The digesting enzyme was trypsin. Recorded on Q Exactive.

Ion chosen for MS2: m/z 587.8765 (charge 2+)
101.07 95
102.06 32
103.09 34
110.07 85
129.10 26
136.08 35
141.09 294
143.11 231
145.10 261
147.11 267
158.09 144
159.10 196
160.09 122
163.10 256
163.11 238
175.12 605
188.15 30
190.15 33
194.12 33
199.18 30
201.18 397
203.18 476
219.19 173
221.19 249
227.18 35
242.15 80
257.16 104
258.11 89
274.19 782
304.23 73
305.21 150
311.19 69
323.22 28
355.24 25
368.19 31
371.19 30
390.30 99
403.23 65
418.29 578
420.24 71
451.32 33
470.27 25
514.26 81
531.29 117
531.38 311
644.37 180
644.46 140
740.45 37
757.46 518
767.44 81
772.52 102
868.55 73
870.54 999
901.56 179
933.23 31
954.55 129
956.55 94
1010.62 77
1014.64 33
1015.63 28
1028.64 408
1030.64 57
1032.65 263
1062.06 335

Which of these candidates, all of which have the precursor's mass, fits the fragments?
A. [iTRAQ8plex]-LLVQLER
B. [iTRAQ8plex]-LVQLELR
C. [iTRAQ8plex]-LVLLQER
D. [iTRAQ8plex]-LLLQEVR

It's D: [iTRAQ8plex]-LLLQEVR.

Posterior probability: 0.99
Annotation: 101.07 (Imm-Q), 102.06 (Imm-E), 158.09 (y1-NH3), 175.12 (y1), 257.16 (y2-NH3), 274.19 (y2), 355.24 (internal LLQ), 371.19 (internal LQE), 390.30 (a1), 403.23 (y3), 418.29 (b1), 514.26 (y4-NH3), 531.29 (y4), 531.38 (b2), 644.37 (y5), 644.46 (b3), 757.46 (y6), 772.52 (b4), 901.56 (b5)